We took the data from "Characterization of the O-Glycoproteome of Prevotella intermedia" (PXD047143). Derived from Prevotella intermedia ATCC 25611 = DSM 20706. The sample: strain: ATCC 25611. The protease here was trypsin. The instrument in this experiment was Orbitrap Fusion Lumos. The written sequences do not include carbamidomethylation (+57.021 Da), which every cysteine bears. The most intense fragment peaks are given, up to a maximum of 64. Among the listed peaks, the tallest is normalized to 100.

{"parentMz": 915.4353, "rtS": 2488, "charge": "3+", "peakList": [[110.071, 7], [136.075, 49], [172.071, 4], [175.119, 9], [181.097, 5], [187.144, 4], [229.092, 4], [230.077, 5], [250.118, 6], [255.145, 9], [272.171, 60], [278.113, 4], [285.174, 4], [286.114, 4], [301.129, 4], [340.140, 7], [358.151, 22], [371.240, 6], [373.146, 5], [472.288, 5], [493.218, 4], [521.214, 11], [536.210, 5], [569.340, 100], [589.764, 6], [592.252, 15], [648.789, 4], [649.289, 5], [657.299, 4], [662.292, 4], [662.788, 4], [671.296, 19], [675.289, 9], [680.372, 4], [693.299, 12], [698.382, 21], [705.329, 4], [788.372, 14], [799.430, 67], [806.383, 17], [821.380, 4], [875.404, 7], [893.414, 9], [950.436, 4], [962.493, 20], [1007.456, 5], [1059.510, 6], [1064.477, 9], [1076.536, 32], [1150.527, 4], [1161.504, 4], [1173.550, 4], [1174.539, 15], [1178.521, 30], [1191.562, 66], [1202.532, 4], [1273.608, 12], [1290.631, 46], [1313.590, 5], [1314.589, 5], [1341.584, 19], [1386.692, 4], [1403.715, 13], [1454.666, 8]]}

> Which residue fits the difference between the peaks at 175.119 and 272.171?
A gap of 97.052 fits proline (P), residue mass 97.053.

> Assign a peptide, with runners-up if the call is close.
GYHYATLSGGGNYLVDNYTEPTVPR
Conf.: 0.99
Other possibilities: n/a

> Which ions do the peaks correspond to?
| m/z | ion |
|---|---|
| 110.071 | imm(H) |
| 136.075 | imm(Y) |
| 172.071 | internal GN |
| 175.119 | y1 |
| 229.092 | internal GGN |
| 230.077 | internal DN |
| 250.118 | internal NY-CO |
| 255.145 | y2-NH3 |
| 272.171 | y2 |
| 278.113 | internal NY |
| 285.174 | y5++ |
| 286.114 | internal GGGN |
| 301.129 | internal YH |
| 340.140 | b3-H2O |
| 358.151 | b3 |
| 371.240 | y3 |
| 472.288 | y4 |
| 493.218 | a4 |
| 521.214 | b4 |
| 569.340 | y5 |
| 589.764 | b12++ |
| 592.252 | b5 |
| 662.292 | b13-H2O++ |
| 662.788 | b13-NH3++ |
| 671.296 | b13++ |
| 675.289 | b6-H2O |
| 680.372 | y6-H2O |
| 693.299 | b6 |
| 698.382 | y6 |
| 788.372 | b7-H2O |
| 799.430 | y7 |
| 806.383 | b7 |
| 875.404 | b8-H2O |
| 893.414 | b8 |
| 950.436 | b9 |
| 962.493 | y8 |
| 1007.456 | b10 |
| 1059.510 | y9-NH3 |
| 1064.477 | b11 |
| 1076.536 | y9 |
| 1150.527 | a12 |
| 1161.504 | b12-NH3 |
| 1173.550 | y10-H2O |
| 1174.539 | y10-NH3 |
| 1178.521 | b12 |
| 1191.562 | y10 |
| 1273.608 | y11-NH3 |
| 1290.631 | y11 |
| 1313.590 | a13 |
| 1314.589 | a13 13C |
| 1341.584 | b13 |
| 1386.692 | y12-NH3 |
| 1403.715 | y12 |
| 1454.666 | b14 |